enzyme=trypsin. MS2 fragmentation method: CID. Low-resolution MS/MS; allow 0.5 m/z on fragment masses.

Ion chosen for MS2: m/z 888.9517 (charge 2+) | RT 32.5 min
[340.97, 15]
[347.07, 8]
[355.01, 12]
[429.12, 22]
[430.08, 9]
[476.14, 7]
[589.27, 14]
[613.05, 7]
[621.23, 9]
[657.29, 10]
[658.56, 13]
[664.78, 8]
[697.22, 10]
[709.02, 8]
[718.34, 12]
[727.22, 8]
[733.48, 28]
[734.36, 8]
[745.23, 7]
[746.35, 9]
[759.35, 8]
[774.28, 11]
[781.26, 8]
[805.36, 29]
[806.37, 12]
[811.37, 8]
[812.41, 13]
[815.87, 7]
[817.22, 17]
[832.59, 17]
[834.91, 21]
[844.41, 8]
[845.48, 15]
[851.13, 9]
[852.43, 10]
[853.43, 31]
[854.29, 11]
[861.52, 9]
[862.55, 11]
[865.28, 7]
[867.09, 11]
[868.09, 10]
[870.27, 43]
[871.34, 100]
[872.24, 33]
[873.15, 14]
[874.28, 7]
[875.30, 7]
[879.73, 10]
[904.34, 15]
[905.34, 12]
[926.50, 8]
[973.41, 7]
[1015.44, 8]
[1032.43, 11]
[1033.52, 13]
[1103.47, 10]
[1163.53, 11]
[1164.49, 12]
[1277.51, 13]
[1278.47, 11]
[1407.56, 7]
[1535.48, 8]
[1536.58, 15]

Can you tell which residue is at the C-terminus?
R = arginine.

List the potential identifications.
LKEESSAQVSELEATR [0.99]

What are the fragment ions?
- 347.07: y3
- 476.14: y4
- 589.27: y5
- 657.29: b6-NH3
- 718.34: y6
- 727.22: b7-H2O
- 745.23: b7
- 805.36: y7
- 806.37: y7 iso1
- 832.59: y15++
- 879.73: precursor-H2O++
- 904.34: y8
- 1015.44: y9-NH3
- 1032.43: y9
- 1103.47: y10
- 1277.51: y12
- 1278.47: y12 iso1